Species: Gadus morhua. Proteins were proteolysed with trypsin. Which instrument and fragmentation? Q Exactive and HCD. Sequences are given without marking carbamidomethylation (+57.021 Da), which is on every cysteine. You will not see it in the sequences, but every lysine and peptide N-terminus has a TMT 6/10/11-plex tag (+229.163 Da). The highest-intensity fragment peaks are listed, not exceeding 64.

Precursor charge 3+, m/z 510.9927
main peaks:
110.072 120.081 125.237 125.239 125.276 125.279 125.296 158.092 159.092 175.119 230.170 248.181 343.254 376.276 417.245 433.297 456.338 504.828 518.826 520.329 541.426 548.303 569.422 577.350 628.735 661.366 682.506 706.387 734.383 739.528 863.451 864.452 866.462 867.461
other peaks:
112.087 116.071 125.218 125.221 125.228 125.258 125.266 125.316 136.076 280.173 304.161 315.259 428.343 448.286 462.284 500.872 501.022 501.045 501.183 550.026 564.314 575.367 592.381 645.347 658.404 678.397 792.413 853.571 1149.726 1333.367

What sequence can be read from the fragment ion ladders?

Neutral precursor mass: 1529.956 Da, from m/z 510.9927 at charge 3+.

The y series goes from the C-terminus, and its starting value is water plus a proton (19.018):
y1 376.276: +357.258 = K(+229.16)
y2 433.297: +57.021 = G
y3 520.329: +87.032 = S
y4 577.350: +57.021 = G
y5 678.397: +101.047 = T
From the last y ion to the whole peptide (MH+): 852.57 = an open gap

Stepping through the b ions from the N-terminus, beginning from a proton (1.007):
b1 343.254: +342.247 = L/I with the terminal +229.16
b2 456.338: +113.084 = L/I
b3 569.422: +113.084 = L/I
b4 682.506: +113.084 = L/I
b5 739.528: +57.022 = G
b6 853.571: +114.043 = N

The match is LILIGNTGSGK (calculated mass 1529.955 Da). The masses do not tell L from I, so that choice is not read from the ladders.

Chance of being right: 99%
Fragment ions: whole tag (230.170); y4-H2O 2+ (280.173); a1 (315.259); b1 (343.254); y1 (376.276); a2 (428.343); y2 (433.297); b2 (456.338); y3 (520.329); a3 (541.426); b3 (569.422); y4 (577.350); y5-NH3 (661.366); y5 (678.397); b4 (682.506); b5 (739.528); b6 (853.571)